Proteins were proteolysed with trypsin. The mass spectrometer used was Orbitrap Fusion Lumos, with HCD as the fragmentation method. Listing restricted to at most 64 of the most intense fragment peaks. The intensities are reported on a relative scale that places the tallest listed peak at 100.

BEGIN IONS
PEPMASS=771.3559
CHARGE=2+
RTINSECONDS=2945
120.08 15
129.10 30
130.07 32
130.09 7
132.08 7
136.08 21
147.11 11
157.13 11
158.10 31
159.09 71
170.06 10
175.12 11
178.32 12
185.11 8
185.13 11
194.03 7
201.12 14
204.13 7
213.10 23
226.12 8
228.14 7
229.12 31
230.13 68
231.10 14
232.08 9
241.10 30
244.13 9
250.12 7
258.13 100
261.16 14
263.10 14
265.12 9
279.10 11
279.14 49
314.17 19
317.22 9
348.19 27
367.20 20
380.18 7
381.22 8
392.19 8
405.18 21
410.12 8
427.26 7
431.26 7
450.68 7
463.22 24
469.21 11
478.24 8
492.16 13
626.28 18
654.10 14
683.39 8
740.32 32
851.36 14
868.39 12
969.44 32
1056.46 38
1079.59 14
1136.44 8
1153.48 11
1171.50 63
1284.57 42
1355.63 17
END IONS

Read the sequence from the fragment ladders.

The precursor m/z of 771.3559 at charge 2+ translates to a neutral mass of 1540.697 Da.

y series, C-terminal end first, starting from the mass of water plus a proton (19.018):
y1 147.11: +128.09 = K
y2 261.16: +114.05 = N
y3 348.19: +87.03 = S
y4 463.22: +115.03 = D
y5 626.28: +163.06 = Y
y6 740.32: +114.04 = N
y7 868.39: +128.07 = Q
y8 969.44: +101.05 = T
y9 1056.46: +87.02 = S
y10 1171.50: +115.04 = D
y11 1284.57: +113.07 = L/I
y12 1355.63: +71.06 = A
Remainder from the last y ion to MH+: 186.07 = W

matched_peptide = WAIDSTQNYDSNK; calculated_mass = 1540.679 Da. Note that the steps do not separate L from I.

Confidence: very strong
What each peak is: 147.11: y1, 261.16: y2, 348.19: y3, 463.22: y4, 626.28: y5, 740.32: y6, 868.39: y7, 969.44: y8, 1056.46: y9, 1171.50: y10, 1284.57: y11, 1355.63: y12, 258.13: b2, 129.10: y1-H2O, 130.09: y1-NH3, 244.13: y2-NH3, 851.36: y7-NH3, 1153.48: y10-H2O, 230.13: a2, 157.13: int AI-CO, 185.13: int AI, 201.12: int ID-CO, 229.12: int ID, 136.08: immonium Y, 159.09: immonium W